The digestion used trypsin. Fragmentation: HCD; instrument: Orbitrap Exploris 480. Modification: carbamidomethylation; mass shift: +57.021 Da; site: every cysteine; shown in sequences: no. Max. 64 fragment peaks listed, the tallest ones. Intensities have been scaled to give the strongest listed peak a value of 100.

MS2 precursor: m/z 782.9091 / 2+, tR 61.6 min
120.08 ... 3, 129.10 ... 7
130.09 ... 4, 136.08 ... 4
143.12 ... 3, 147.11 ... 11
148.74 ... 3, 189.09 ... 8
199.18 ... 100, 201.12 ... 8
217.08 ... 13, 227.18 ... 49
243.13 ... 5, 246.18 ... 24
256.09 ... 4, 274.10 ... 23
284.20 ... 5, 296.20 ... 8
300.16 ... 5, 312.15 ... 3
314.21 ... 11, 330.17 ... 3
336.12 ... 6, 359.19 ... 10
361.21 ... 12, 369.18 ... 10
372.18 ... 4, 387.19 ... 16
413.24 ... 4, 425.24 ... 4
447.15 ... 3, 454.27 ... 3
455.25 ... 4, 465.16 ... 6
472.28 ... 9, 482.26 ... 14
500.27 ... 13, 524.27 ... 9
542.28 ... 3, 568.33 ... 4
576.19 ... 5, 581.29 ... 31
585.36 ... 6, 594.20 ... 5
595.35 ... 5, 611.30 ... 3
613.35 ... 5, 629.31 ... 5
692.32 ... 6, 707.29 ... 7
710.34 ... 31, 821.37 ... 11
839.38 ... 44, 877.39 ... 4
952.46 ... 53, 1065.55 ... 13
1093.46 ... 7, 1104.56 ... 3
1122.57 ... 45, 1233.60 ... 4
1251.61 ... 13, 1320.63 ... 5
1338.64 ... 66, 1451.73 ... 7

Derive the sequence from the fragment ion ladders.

The precursor, m/z 782.9091 with charge state 2+, has neutral mass 1563.804 Da.

y ladder (C-terminus first), start = water + proton (19.018):
y1 147.11: +128.09 = K
y2 246.18: +99.07 = V
y3 361.21: +115.03 = D
y4 524.27: +163.06 = Y
y5 581.29: +57.02 = G
y6 710.34: +129.05 = E
y7 839.38: +129.04 = E
y8 952.46: +113.08 = L/I
y9 1065.55: +113.09 = L/I
y10 1122.57: +57.02 = G
y11 1251.61: +129.04 = E
y12 1338.64: +87.03 = S
y13 1451.73: +113.09 = L/I
Difference between MH+ and the last y ion: 113.08 = L/I

b series | from N-terminus | start H+ (1.007):
b2 227.18: +226.17 = a mass that would fit L/I + L/I
b3 314.21: +87.03 = S
b? 500.27: +186.06 = possibly W, or A + D, or E + G
b? 613.35: +113.08 = L/I

The matching peptide is ILSEGLLEEGYDVK; 1563.803 Da is its calculated mass. Telling L from I takes more than these masses.

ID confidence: 0.99
Ions assigned: 129.10 = y1-H2O | 130.09 = y1-NH3 | 136.08 = imm Y | 147.11 = y1 | 189.09 = int. SE-CO | 199.18 = a2 | 201.12 = int. LS | 217.08 = int. SE | 227.18 = b2 | 243.13 = int. LE | 246.18 = y2 | 256.09 = int. SEG-H2O | 274.10 = int. SEG | 284.20 = int. GLL | 296.20 = b3-H2O | 300.16 = int. EGL | 312.15 = int. LSE-H2O | 314.21 = b3 | 330.17 = int. LSE | 336.12 = int. GYD | 361.21 = y3 | 372.18 = int. LEE | 387.19 = int. LSEG | 413.24 = int. EGLL | 425.24 = b4-H2O | 465.16 = int. EGYD | 472.28 = a5 | 482.26 = b5-H2O | 500.27 = b5 | 524.27 = y4 | 581.29 = y5 | 585.36 = a6 | 595.35 = b6-H2O | 613.35 = b6 | 692.32 = y6-H2O | 710.34 = y6 | 821.37 = y7-H2O | 839.38 = y7 | 952.46 = y8 | 1065.55 = y9 | 1104.56 = y10-H2O | 1122.57 = y10 | 1233.60 = y11-H2O | 1251.61 = y11 | 1320.63 = y12-H2O | 1338.64 = y12 | 1451.73 = y13